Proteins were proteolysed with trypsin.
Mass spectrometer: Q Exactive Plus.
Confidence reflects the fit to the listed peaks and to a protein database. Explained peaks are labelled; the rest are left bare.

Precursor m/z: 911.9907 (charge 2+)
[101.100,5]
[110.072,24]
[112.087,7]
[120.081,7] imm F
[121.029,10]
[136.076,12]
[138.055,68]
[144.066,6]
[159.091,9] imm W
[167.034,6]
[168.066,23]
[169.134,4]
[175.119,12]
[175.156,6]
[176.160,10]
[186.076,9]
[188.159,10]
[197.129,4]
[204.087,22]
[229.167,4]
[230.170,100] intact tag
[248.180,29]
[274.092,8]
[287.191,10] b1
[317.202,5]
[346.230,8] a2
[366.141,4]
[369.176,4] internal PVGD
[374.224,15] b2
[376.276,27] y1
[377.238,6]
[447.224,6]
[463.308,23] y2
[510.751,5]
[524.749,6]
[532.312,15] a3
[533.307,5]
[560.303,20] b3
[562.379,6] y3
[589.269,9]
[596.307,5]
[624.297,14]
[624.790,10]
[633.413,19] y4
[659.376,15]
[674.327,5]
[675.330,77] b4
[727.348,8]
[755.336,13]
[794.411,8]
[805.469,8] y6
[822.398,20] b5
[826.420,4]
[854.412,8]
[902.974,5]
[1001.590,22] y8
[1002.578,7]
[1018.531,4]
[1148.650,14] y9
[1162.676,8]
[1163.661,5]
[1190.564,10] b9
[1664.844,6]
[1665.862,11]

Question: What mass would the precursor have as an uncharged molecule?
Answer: Using (m/z − 1.00728) × 2, the mass is 1821.967 Da.

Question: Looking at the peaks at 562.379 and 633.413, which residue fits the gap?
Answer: A residue mass of 71.037, that of alanine (A), matches the observed gap of 71.034.

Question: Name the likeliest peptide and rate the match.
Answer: [TMT6plex]-GSWDFPVGDAVSK[TMT6plex]
Est. probability: 99%